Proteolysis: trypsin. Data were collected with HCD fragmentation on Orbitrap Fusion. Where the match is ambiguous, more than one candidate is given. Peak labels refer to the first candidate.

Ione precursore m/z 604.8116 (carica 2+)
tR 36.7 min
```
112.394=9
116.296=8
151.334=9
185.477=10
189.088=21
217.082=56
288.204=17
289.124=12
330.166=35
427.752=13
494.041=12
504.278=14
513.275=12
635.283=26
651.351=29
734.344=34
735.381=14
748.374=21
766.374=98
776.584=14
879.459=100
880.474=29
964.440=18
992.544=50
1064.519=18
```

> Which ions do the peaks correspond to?
288.204 y2; 504.278 y4; 651.351 y5; 766.374 y6; 879.459 y7; 992.544 y8; 217.082 b2; 330.166 b3; 189.088 a2

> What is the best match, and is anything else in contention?
SEILDFSQ[+0.9840]LR
Probability: 98%
Next best: -

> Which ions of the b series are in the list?
b2 and b3.

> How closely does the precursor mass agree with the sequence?
The m/z should be 604.8115 in theory, so the error is +0.1 ppm.